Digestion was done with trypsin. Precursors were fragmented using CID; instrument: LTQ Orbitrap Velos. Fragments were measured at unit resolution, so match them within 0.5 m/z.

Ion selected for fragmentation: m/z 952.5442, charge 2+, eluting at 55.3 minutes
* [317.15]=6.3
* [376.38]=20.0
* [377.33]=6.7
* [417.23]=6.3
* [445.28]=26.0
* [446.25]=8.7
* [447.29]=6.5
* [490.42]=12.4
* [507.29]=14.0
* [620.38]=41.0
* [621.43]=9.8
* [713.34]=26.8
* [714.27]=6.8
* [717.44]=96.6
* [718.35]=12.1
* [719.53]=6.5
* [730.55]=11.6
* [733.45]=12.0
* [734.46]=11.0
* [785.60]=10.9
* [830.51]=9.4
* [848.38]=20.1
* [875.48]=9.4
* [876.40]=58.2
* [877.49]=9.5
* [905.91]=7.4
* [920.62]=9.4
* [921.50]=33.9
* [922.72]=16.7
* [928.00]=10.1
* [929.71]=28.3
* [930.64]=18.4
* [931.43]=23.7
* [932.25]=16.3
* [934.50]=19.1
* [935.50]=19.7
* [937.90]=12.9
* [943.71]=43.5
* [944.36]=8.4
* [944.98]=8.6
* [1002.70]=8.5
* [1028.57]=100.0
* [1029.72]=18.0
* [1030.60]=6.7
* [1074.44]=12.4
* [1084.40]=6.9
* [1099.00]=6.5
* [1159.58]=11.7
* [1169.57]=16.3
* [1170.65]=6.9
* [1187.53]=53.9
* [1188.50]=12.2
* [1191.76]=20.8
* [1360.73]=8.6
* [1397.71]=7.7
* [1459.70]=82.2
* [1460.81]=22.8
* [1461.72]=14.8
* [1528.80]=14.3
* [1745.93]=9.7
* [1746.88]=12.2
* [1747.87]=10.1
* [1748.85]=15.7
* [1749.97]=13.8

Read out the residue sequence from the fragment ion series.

Precursor m/z 952.5442, charge 2+, neutral mass 1903.074 Da.

In the y series, reading runs from the C-terminus and begins at water plus a proton (19.018):
y1 376.38: +357.36 = K(+229.16)
y2 507.29: +130.91 = M
y3 620.38: +113.09 = L/I
y4 717.44: +97.06 = P
y5 830.51: +113.07 = L/I
y6 931.43: +100.92 = T
y7 1028.57: +97.14 = P
y8 1191.76: +163.19 = Y
y(n) 1459.70: +267.94 = a gap that may be H + M (this step gives no order)
From the final y ion to the full peptide (MH+): 444.38 = a gap that may be N + T, or Q + S, after taking off the terminal +229.16 (this step gives no order)

The b-ion series, read from the N-terminus, with a start of 1.007 (one proton):
b1 317.15: +316.14 = S with the terminal +229.16
b2 445.28: +128.13 = Q
b(n) 713.34: +268.06 = a gap that may be H + M (this step gives no order)
b(n) 876.40: +163.06 = Y
b(n) 1074.44: +198.04 = a gap that may be P + T, or V + V (this step gives no order)
b(n) 1187.53: +113.09 = L/I
b(n) 1397.71: +210.18 = a gap that may be L/I + P (this step gives no order)
b(n) 1528.80: +131.09 = M
Remaining mass between the last b ion and MH+ - H2O: 357.27 = K(+229.16)

Result: [TMT6plex]-SQ<268.06>YPTLPLMK[TMT6plex], incomplete where a mass is shown. Any L could be I.

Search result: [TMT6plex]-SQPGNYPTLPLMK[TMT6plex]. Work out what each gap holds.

The gap of 268.06 is PGN, calculated 268.117.
The whole peptide comes to 1903.064 Da, against 1903.074 measured.

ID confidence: near certain
Interpreted peaks: y1 = 376.38; y2 = 507.29; y3 = 620.38; y4 = 717.44; y5 = 830.51; y6 = 931.43; y7 = 1028.57; y8 = 1191.76; y11 = 1459.70; y11(2+) = 730.55; b1 = 317.15; b2 = 445.28; b5 = 713.34; b6 = 876.40; b8 = 1074.44; b9 = 1187.53; b11 = 1397.71; b12 = 1528.80; y12-H2O(2+) = 785.60; b9-H2O = 1169.57; a2 = 417.23; a6 = 848.38; a9 = 1159.58; prec-H2O(2+) = 943.71; y1+i = 377.33; b2+i = 446.25; y3+i = 621.43; b5+i = 714.27; y4+i = 718.35; b6+i = 877.49; y6+i = 932.25; y7+i = 1029.72; b9+i = 1188.50; y11+i = 1460.81